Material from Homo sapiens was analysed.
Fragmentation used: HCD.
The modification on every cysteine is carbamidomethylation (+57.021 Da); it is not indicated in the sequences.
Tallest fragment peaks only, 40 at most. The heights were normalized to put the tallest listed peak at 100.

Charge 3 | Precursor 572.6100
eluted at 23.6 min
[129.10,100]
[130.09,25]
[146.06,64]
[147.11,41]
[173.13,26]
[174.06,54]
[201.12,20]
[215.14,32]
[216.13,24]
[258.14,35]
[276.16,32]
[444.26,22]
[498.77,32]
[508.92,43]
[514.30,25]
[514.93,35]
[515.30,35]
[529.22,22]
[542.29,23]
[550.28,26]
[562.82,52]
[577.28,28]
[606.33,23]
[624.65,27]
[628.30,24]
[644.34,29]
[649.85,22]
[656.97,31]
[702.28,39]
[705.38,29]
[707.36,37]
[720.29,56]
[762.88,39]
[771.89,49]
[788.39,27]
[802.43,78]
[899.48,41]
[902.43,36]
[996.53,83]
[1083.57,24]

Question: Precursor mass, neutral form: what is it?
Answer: Computed: 1714.808 Da. Method: (m/z − 1.00728) × 3.

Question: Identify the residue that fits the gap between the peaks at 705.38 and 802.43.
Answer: Between the peaks lies a gap of 97.05, matching proline (P), for which the residue mass is 97.05.

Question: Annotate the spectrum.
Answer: 147.11 y1 +K, 276.16 y2 +E, 577.28 y5 +ATE, 705.38 y6 +K, 802.43 y7 +P, 899.48 y8 +P, 996.53 y9 +P, 498.77 y9 2+, 1083.57 y10 +S, 542.29 y10 2+, 606.33 y11 2+ +K, 649.85 y12 2+ +S, 707.36 y13 2+ +D, 771.89 y14 2+ +E, 514.93 y14 3+, 174.06 b1 +(+42.01)-M, 720.29 b6, 129.10 y1-H2O, 130.09 y1-NH3, 258.14 y2-H2O, 762.88 y14-H2O 2+, 702.28 b6-H2O, 146.06 a1, 216.13 SK internal

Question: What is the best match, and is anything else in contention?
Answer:
1) (+42.01)-MEDSKSPPPKATEEK (0.99)